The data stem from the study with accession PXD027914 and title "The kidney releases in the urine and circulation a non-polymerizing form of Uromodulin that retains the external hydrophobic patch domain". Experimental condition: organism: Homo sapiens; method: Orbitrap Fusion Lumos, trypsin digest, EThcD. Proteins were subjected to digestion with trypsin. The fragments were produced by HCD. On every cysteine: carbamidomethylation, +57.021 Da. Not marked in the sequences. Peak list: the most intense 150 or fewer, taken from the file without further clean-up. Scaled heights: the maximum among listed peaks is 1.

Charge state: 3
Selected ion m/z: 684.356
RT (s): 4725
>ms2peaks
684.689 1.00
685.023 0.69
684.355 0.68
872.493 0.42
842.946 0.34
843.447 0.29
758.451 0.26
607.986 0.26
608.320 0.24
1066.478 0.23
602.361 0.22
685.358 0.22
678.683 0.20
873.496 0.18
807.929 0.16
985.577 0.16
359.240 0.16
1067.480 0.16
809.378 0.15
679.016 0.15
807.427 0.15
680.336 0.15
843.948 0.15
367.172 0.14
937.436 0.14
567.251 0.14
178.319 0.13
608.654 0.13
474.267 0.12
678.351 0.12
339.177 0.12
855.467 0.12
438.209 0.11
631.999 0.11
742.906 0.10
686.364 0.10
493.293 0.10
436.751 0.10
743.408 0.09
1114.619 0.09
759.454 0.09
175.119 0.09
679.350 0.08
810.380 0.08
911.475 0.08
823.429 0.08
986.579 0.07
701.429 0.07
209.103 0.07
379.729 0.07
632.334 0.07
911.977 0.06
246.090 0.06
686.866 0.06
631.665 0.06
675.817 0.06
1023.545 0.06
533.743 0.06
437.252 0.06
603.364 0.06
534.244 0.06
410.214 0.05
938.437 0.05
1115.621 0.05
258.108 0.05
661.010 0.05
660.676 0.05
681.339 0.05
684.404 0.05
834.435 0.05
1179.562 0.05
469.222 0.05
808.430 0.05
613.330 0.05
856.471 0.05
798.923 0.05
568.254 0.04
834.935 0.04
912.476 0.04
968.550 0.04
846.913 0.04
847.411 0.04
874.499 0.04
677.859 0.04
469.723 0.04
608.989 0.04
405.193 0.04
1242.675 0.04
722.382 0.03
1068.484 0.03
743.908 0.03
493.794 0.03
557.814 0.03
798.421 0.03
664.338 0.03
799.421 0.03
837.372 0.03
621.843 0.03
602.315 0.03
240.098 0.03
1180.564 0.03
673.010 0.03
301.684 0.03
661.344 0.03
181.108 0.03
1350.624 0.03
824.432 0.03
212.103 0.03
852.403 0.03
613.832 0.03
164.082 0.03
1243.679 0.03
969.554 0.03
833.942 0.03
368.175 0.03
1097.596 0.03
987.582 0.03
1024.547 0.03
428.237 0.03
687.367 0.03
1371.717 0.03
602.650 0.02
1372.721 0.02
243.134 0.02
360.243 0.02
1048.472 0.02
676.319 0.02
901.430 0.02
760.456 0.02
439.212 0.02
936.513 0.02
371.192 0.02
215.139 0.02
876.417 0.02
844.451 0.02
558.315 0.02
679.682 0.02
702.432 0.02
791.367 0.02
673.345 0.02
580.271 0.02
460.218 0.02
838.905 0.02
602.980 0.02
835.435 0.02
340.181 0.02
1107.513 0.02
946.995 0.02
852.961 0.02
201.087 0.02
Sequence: ASAHAEIEQELNGVKDALR
Confidence: 0.99
Close rivals: none found
Elemental formula: C86H143N27O31 | Backbone bonds with an ion: 17 of 18 | Neutral mass: 2050.046 Da | Order not fixed by the main ion series: A17-L18
Peak identities:
| m/z | ion |
|---|---|
| 684.689 | p^3+i |
| 685.023 | p^3+2i |
| 684.355 | p^3 |
| 872.493 | y_8 |
| 842.946 | y_15^2 |
| 843.447 | y_15^2+i |
| 758.451 | y_7 |
| 607.986 | y_16^3 |
| 608.320 | y_16^3+i |
| 1066.478 | b_10 |
| 602.361 | y_5 |
| 685.358 | p^3+3i |
| 678.683 | p-NH3^3 |
| 873.496 | y_8+i |
| 807.929 | y_14^2+i |
| 985.577 | y_9 |
| 359.240 | y_3 |
| 1067.480 | b_10+i |
| 809.378 | b_8 |
| 679.016 | p-NH3^3+i |
| 807.427 | y_14^2 |
| 680.336 | b_7 |
| 843.948 | y_15^2+2i |
| 367.172 | b_4 |
| 937.436 | b_9 |
| 567.251 | b_6 |
| 608.654 | y_16^3+2i |
| 474.267 | y_4 |
| 678.351 | p-H2O^3 |
| 339.177 | a_4 |
| 855.467 | y_8-NH3 |
| 438.209 | b_5 |
| 631.999 | y_17^3+i |
| 742.906 | y_13^2 |
| 493.293 | y_9^2 |
| 436.751 | y_8^2 |
| 743.408 | y_13^2+i |
| 1114.619 | y_10 |
| 759.454 | y_7+i |
| 175.119 | y_1 |
| 679.350 | p-NH3^3+2i |
| 810.380 | b_8+i |
| 911.475 | y_16^2 |
| 986.579 | y_9+i |
| 701.429 | y_6 |
| 209.103 | int(AH) |
| 379.729 | y_7^2 |
| 632.334 | y_17^3+2i |
| 911.977 | y_16^2+i |
| 631.665 | y_17^3 |
| 675.817 | b_13^2 |
| 533.743 | b_10^2 |
| 437.252 | y_8^2+i |
| 603.364 | y_5+i |
| 534.244 | b_10^2+i |
| 410.214 | a_5 |
| 938.437 | b_9+i |
| 1115.621 | y_10+i |
| 258.108 | int(EQ) |
| 661.010 | y_18^3+i |
| 660.676 | y_18^3 |
| 681.339 | b_7+i |
| 834.435 | y_15-NH3^2 |
| 1179.562 | b_11 |
| 469.222 | b_9^2 |
| 808.430 | y_14^2+2i |
| 613.330 | y_11-NH3^2 |
| 856.471 | y_8-NH3+i |
| 798.923 | y_14-H2O^2+i |
| 568.254 | b_6+i |
| 834.935 | y_15-NH3^2+i |
| 912.476 | y_16^2+2i |
| 968.550 | y_9-NH3 |
| 846.913 | b_16^2 |
| 847.411 | b_16^2+i |
| 874.499 | y_8+2i |
| 469.723 | b_9^2+i |
| 608.989 | y_16^3+3i |
| 405.193 | b_8^2 |
| 1242.675 | y_11 |
| 1068.484 | b_10+2i |
| 743.908 | y_13^2+2i |
| 493.794 | y_9^2+i |
| 557.814 | y_10^2 |
| 798.421 | y_14-H2O^2 |
| 799.421 | y_14-H2O^2+2i |
| 621.843 | y_11^2 |
| 240.098 | int(EQ-H2O) |
| 1180.564 | b_11+i |
| 301.684 | y_5^2 |
| 661.344 | y_18^3+2i |
| 181.108 | int(AH-CO) |
| 1350.624 | b_13 |
| 212.103 | b_3-H2O |
| 613.832 | y_11-NH3^2+i |
| 1243.679 | y_11+i |
| 969.554 | y_9-NH3+i |
| 833.942 | y_15-H2O^2 |
| 368.175 | b_4+i |
| 1097.596 | y_10-NH3 |
| 987.582 | y_9+2i |
| 428.237 | y_8-NH3^2 |
| 1371.717 | y_12 |
| 1372.721 | y_12+i |
| 243.134 | int(EI) |
| 360.243 | y_3+i |
| 1048.472 | b_10-H2O |
| 676.319 | b_13^2+i |
| 760.456 | y_7+2i |
| 439.212 | b_5+i |
| 371.192 | int(IEQ) |
| 215.139 | int(EI-CO) |
| 844.451 | y_15^2+3i |
| 558.315 | y_10^2+i |
| 679.682 | p-NH3^3+3i |
| 702.432 | y_6+i |
| 791.367 | b_8-H2O |
| 460.218 | b_9-H2O^2 |
| 835.435 | y_15-NH3^2+2i |
| 340.181 | a_4+i |
| 946.995 | y_17^2 |
| 201.087 | int(AE) |